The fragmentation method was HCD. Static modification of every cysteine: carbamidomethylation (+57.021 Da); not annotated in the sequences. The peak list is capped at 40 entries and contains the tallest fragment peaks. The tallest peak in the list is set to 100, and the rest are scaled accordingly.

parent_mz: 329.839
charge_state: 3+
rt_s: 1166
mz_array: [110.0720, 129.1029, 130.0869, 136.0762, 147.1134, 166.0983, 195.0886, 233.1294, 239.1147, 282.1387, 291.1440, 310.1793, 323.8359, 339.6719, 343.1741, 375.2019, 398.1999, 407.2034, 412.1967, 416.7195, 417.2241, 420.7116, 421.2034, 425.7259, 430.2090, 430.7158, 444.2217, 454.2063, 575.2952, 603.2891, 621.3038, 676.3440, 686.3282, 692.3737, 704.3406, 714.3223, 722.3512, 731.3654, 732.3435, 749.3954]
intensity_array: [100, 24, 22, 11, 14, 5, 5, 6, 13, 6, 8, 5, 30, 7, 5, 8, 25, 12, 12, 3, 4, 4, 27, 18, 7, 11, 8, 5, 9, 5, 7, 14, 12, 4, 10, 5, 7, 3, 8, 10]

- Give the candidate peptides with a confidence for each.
  HTGERPYK
Confidence in the match: very high
Next best: none

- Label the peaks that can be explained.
  110.07 Imm-H | 323.84 parent-H2O 3+ | 421.20 b7 2+ | 129.10 y1-H2O | 130.09 y1-NH3 | 425.73 y7 2+ | 147.11 y1 | 239.11 b2 | 412.20 b7-H2O 2+ | 136.08 Imm-Y | 749.40 y6 | 375.20 y6 2+ | 291.14 b5 2+ | 444.22 internal TGER | 339.67 b6 2+ | 282.14 b5-H2O 2+ | 343.17 internal GER | 310.18 y2 | 417.22 internal RPY | 692.37 y5 | 416.72 y7-H2O 2+

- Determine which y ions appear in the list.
  y1, y2, y5, y6 and y7.

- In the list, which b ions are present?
  b2, b5, b6 and b7.

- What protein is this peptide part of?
  BCL11 transcription factor A (BCL11A, Q9H165), residues 764 to 771; it is shared, with other genes numbering 75.